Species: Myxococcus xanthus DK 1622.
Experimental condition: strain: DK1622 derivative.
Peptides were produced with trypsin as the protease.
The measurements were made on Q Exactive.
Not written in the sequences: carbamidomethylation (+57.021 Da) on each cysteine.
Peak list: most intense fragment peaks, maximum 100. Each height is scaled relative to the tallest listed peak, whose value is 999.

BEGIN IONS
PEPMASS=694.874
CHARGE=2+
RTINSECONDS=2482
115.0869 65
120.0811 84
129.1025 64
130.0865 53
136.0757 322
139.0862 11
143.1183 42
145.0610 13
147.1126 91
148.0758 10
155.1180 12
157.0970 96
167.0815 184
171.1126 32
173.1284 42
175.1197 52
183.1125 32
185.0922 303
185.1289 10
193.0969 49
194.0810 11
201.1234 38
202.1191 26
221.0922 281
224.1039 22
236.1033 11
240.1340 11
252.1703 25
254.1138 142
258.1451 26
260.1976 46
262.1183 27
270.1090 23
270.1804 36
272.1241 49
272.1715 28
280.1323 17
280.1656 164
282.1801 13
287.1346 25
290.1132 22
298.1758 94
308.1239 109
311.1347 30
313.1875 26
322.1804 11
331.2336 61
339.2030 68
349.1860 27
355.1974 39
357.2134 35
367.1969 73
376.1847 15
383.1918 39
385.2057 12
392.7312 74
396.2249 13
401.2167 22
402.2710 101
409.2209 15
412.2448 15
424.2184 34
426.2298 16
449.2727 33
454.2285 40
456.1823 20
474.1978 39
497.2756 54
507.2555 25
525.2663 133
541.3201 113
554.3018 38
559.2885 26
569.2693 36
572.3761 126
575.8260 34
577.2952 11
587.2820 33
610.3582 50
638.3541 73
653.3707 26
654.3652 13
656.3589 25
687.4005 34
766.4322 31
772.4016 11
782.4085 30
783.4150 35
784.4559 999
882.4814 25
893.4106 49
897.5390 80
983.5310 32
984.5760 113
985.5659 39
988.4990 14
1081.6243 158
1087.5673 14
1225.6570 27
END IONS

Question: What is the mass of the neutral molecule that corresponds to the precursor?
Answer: 1387.733 Da, found by subtracting 1.00728 from the m/z and multiplying the difference by 2.

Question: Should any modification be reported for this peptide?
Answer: None.

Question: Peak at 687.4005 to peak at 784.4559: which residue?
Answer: Gap 97.0554: proline (P), residue mass 97.0528.

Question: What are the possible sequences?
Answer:
1. YGSPSIPDGIAALK (confidence 99%)

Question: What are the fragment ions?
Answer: 147.1126 (y1) | 260.1976 (y2) | 331.2336 (y3) | 402.2710 (y4) | 572.3761 (y6) | 687.4005 (y7) | 784.4559 (y8) | 392.7312 (y8^2) | 897.5390 (y9) | 449.2727 (y9^2) | 984.5760 (y10) | 1081.6243 (y11) | 541.3201 (y11^2) | 221.0922 (b2) | 308.1239 (b3) | 129.1025 (y1-18) | 130.0865 (y1-17) | 575.8260 (y12-18^2) | 290.1132 (b3-18) | 474.1978 (b5-18) | 587.2820 (b6-18) | 193.0969 (a2) | 280.1323 (a3) | 143.1183 (internal GI-28) | 145.0610 (internal GS) | 157.0970 (internal SP-28) | 167.0815 (internal SP-18) | 171.1126 (internal GI) | 173.1284 (internal SI-28) | 183.1125 (internal SI-18) | 185.0922 (internal SP) | 185.1289 (internal IA) | 201.1234 (internal SI) | 254.1138 (internal SPS-18) | 270.1090 (internal PDG) | 272.1241 (internal SPS) | 280.1656 (internal PSI-18) | 298.1758 (internal PSI) | 313.1875 (internal GIAA) | 383.1918 (internal IPDG) | 385.2057 (internal SPSI) | 454.2285 (internal PDGIA) | 525.2663 (internal PDGIAA) | 136.0757 (imm(Y))